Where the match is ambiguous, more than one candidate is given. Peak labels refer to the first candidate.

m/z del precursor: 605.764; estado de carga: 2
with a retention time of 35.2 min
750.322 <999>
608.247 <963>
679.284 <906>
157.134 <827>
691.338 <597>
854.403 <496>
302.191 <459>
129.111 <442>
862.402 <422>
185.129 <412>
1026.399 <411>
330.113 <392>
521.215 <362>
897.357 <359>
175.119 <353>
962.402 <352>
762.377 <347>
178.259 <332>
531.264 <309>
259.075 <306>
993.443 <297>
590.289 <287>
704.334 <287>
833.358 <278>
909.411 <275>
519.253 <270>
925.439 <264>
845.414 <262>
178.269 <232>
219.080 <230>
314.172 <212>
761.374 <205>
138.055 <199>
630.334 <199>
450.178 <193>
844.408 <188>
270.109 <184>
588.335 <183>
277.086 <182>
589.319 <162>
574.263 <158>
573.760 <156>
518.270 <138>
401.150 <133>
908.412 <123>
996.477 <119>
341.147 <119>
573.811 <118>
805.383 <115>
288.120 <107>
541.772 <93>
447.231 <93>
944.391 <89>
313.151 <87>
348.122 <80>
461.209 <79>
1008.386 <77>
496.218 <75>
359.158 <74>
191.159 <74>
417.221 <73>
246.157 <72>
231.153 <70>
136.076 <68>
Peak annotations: [(175.119, "y1"), (450.178, "y3"), (521.215, "y4"), (608.247, "y5"), (679.284, "y6"), (750.322, "y7"), (897.357, "y8"), (1026.399, "y9"), (185.129, "b2"), (314.172, "b3"), (461.209, "b4"), (833.358, "y8-64"), (962.402, "y9-64"), (1008.386, "y9-18"), (157.134, "a2"), (330.113, "int EM[Oxidation]A-18"), (348.122, "int EM[Oxidation]A")]
Top candidate: AIEM[Oxidation]AASAC[Carbamidomethyl]DR (0.99)
Elemental formula: C46H79N15O19S2 | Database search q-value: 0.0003 | Protein match: Probable transcriptional regulator protein, MarR family (RHE_CH03623, Q2K458) | Residues: 140-150 | Precursor neutral mass: 1209.513 Da | Stretches of unproven order: A1-I2, C9-D10
Likely also present: AM[Oxidation]MGTGEASGAGR (2+, m/z 606.26): b2 219.080, y5 447.231, y6 518.270, y8 704.334, y9 805.383, y10 862.402, y11 993.443

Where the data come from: Organism of origin: Rhizobium etli CFN 42. Conditions of this sample: strain: CFN42; material: free-living cells; setting: free-living culture; time: 6 h growth; medium: minimal medium with ammonium chloride and succinate. The peptides result from digestion with trypsin. MS instrument: LTQ | fragmentation: HCD.